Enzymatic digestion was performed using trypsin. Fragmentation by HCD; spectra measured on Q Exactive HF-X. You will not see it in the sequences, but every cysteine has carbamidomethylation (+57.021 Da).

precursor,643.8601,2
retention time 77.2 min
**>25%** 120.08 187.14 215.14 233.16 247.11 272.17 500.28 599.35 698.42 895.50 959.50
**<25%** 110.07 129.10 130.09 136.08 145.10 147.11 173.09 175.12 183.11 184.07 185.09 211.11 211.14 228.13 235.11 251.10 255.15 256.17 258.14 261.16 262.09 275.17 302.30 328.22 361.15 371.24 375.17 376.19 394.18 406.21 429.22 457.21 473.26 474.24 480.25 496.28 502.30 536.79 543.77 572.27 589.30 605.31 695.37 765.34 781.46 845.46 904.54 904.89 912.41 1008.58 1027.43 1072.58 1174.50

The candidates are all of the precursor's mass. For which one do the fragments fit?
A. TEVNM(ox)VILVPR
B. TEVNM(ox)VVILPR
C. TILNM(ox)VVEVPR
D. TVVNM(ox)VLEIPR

Select C (TILNM(ox)VVEVPR). Matched b and y ion counts: 3 for A, 2 for B, 14 for C and 2 for D.

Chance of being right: 99%
Peak identities: y1 = 175.12, y2 = 272.17, y3 = 371.24, y4 = 500.28, y5 = 599.35, y6 = 698.42, y7 = 845.46, y8 = 959.50, y8²⁺ = 480.25, y9 = 1072.58, y9²⁺ = 536.79, b2 = 215.14, b3 = 328.22, b5 = 589.30, y2-NH3 = 255.15, y7-CH4SO = 781.46, y8-CH4SO = 895.50, y9-CH4SO = 1008.58, b5-NH3 = 572.27, a2 = 187.14, internal-LN = 228.13, internal-M(ox)V = 247.11, internal-NM(ox) = 262.09, internal-NM(ox)V = 361.15, internal-LNM(ox) = 375.17, internal-LNM(ox)V = 474.24
Probably mixed in: LFDFCAQCVK, 2+, precursor 644.30. Ions: y1 = 147.11, b2 = 261.16, b3 = 376.19, y3 = 406.21, y5 = 605.31, y6 = 765.34, y7 = 912.41, y8 = 1027.43, y9 = 1174.50